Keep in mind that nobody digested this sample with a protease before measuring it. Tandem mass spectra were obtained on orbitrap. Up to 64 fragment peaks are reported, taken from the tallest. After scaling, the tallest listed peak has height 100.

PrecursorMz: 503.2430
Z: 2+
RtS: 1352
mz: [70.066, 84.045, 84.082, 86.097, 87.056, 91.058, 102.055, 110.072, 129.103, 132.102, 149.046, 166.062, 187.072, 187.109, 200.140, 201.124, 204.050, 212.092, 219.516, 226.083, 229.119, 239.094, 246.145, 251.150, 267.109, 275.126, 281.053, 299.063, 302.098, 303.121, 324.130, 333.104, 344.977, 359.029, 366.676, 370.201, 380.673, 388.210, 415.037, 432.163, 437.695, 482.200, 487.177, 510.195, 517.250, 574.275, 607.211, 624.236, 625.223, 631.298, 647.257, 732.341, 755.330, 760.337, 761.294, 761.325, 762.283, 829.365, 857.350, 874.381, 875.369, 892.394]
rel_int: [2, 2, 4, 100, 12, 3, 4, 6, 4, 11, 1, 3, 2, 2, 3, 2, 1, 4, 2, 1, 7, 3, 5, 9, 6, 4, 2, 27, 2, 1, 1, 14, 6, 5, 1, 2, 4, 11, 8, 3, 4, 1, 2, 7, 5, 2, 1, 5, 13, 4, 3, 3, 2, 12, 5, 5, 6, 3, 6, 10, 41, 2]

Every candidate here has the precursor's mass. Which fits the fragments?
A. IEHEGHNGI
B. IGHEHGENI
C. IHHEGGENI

Option C.

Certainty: very high, 99%
Fragment annotation:
84.045 imm. E-H2O
86.097 imm. L/I
87.056 imm. N
102.055 imm. E
110.072 imm. H
132.102 y(1)+
187.072 EG internal
229.119 y(2)-NH3+
246.145 y(2)+
251.150 b(2)+
267.109 HE internal
275.126 HH internal
324.130 HEG internal
370.201 b(3)-H2O+
380.673 b(7)++
388.210 b(3)+
437.695 b(8)++
517.250 b(4)+
574.275 b(5)+
631.298 b(6)+
732.341 a(7)+
755.330 y(7)+
760.337 b(7)+
857.350 b(8)-NH3+
874.381 b(8)+
875.369 y(8)-NH3+
892.394 y(8)+